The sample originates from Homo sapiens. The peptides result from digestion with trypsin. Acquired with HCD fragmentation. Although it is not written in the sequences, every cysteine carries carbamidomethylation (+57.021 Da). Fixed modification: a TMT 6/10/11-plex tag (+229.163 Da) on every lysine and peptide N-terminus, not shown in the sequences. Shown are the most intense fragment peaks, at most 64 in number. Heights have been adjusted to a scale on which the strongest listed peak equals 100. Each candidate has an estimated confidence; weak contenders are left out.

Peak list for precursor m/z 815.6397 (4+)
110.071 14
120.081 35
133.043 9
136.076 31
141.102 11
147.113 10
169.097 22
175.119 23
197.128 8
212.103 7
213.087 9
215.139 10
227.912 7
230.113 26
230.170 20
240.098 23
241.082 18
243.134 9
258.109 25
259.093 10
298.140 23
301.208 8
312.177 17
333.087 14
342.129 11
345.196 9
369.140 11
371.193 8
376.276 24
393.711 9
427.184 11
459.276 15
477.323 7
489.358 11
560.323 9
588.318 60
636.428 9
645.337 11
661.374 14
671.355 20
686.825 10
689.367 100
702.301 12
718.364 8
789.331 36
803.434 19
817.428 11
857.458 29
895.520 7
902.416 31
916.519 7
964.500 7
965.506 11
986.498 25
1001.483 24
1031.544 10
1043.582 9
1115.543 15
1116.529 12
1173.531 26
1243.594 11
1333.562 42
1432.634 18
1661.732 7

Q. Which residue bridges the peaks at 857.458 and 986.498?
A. With a residue mass of 129.043, glutamate (E) matches the gap of 129.040.

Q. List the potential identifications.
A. ASAETPAEEQELLTQVCGDVLSTCEHR
Conf.: 0.99

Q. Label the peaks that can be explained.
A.
* 110.071 = Imm-H
* 133.043 = Imm-C(cam)
* 141.102 = internal-PA-CO
* 169.097 = internal-PA
* 175.119 = y1
* 197.128 = internal-LT-H2O
* 212.103 = internal-TQ-H2O
* 215.139 = internal-LT
* 230.113 = internal-TQ
* 230.170 = whole tag
* 240.098 = internal-EQ-H2O
* 241.082 = internal-EE-H2O
* 243.134 = internal-EL
* 258.109 = internal-EQ
* 259.093 = internal-EE
* 298.140 = internal-PAE
* 301.208 = b1
* 312.177 = y2
* 333.087 = internal-CGD
* 371.193 = internal-QEL
* 427.184 = internal-PAEE
* 459.276 = b3
* 560.323 = a4
* 588.318 = b4
* 661.374 = a5
* 671.355 = b5-H2O
* 689.367 = b5
* 702.301 = y5
* 789.331 = y6
* 857.458 = b7
* 902.416 = y7
* 986.498 = b8
* 1001.483 = y8
* 1115.543 = b9
* 1173.531 = y10
* 1243.594 = b10
* 1333.562 = y11
* 1432.634 = y12
* 1661.732 = y14

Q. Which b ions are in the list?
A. b1, b3, b4, b5, b7, b8, b9 and b10.

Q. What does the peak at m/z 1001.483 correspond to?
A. m/z 1001.483 is labelled y8, which refers to the last 8 residues (VLSTCEHR), charge 1+.